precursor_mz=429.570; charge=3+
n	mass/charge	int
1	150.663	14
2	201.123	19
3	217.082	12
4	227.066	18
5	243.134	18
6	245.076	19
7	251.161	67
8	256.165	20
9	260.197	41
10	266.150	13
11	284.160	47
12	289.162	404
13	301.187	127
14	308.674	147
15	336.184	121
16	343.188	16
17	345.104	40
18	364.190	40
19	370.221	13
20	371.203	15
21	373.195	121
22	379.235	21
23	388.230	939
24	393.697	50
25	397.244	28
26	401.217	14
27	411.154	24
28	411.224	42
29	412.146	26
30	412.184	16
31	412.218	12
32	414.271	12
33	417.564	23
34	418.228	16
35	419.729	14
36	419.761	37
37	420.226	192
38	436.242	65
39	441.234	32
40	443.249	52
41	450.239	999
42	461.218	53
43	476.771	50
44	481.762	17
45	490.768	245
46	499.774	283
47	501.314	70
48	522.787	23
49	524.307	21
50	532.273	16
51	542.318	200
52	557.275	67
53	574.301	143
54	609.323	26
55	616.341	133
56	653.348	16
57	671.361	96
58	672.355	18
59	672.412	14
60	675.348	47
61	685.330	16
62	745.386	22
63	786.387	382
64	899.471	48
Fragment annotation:
m/z 289.162: y(2)
m/z 388.230: y(3)
m/z 501.314: y(4)
m/z 251.161: y(4) 2+
m/z 616.341: y(5)
m/z 308.674: y(5) 2+
m/z 745.386: y(6)
m/z 373.195: y(6) 2+
m/z 522.787: y(9) 2+
m/z 243.134: b(2)
m/z 443.249: b(4)
m/z 542.318: b(5)
m/z 671.361: b(6)
m/z 786.387: b(7)
m/z 899.471: b(8)
m/z 370.221: y(3)-H2O
m/z 371.203: y(3)-NH3
m/z 364.190: y(6)-H2O 2+
m/z 524.307: b(5)-H2O
m/z 653.348: b(6)-H2O
m/z 201.123: internal-SL
m/z 217.082: internal-ES
m/z 227.066: internal-ED-H2O
m/z 245.076: internal-ED
Putative IDs:
1) LESLVEDLVNR, near certain
PTMs: none | Formula: C55H95N15O20 | Calculated mass: 1285.6878 Da | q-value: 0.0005 | Order not shown by the fragments: L1-E2, S3-L4, N10-R11

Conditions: The sample originates from Salmonella enterica subsp. enterica serovar Typhimurium str. LT2. Conditions of this sample: strain: LT2; treatment: DSSO cross-linker. The enzyme used for digestion was trypsin. Mass spectrometer: Orbitrap Fusion Lumos. Fragmentation method: CID.